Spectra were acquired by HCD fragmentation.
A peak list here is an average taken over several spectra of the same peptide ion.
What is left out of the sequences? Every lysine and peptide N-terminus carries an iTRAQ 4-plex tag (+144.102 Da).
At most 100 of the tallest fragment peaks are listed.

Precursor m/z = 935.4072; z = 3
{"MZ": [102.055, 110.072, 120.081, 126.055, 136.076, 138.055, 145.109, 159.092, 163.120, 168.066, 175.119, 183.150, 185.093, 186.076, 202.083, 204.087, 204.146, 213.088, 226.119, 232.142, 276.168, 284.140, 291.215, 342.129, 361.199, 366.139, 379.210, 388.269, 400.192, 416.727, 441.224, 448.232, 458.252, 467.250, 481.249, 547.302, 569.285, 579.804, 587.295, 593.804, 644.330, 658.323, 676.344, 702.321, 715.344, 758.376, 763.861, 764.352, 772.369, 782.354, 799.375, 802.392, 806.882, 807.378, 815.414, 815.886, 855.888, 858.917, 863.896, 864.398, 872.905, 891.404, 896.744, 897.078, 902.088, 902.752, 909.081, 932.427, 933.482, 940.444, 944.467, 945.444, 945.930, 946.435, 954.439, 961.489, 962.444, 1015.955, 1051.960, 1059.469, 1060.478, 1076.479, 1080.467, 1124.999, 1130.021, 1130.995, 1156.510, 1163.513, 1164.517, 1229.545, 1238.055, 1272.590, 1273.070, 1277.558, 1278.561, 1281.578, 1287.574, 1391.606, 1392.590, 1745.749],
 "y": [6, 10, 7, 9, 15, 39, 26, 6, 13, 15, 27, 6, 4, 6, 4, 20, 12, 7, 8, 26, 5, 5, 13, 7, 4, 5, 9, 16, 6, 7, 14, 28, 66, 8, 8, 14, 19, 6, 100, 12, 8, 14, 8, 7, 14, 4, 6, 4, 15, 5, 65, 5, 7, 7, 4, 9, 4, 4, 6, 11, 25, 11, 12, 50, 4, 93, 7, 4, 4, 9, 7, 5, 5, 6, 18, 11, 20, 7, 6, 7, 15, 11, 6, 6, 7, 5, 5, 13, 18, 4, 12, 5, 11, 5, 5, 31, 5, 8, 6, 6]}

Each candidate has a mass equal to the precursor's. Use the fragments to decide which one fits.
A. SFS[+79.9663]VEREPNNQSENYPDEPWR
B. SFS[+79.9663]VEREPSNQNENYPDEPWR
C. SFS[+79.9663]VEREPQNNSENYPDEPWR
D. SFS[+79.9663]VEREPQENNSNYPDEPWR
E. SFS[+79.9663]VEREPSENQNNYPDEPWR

Answer: D
Matching the b and y ions to the spectrum gives 18 for A, 18 for B, 18 for C, 21 for D and 18 for E.

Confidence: 98%
Peak labels: 587.295: y4, 902.752: precursor-H3PO4+++, 458.252: y3, 799.375: y6, 448.232: b3-H3PO4, 175.119: y1, 145.109: intact tag, 232.142: b1, 872.905: b14-H3PO4++, 962.444: y7, 569.285: y4-H2O, 1164.517: y19-H3PO4++, 954.439: b15-H3PO4++, 136.076: imm Y, 1060.478: b17-H3PO4++, 772.369: b12-H3PO4++, 441.224: y3-NH3, 658.323: b10-H3PO4++, 715.344: b11-H3PO4++, 547.302: b4-H3PO4, 1163.513: y9, 204.146: a1, 593.804: b9-H3PO4++, 1238.055: y20-H3PO4++, 1076.479: y8, 961.489: b7-H3PO4, 379.210: b2, 815.886: b13-H3PO4++, 481.249: b7-H3PO4++, 226.119: PQ internal, 676.344: b5-H3PO4, 1391.606: y11, 416.727: b6-H3PO4++, 1130.021: y18++, 702.321: y5, 1059.469: b7, 1015.955: y16++, 120.081: imm F, 342.129: PDE internal, 213.088: PD internal, 102.055: imm E, 1745.749: y14, 1051.960: b16++, 1392.590: y11 iso1, 400.192: y6++, 159.092: imm W, 1080.467: y17++, 1124.999: b18-H3PO4++, 782.354: y6-NH3, 1278.561: y10 iso1, 1277.558: y10, 1156.510: b8, 284.140: PW internal, 361.199: y2, 202.083: NS internal, 185.093: PD-CO internal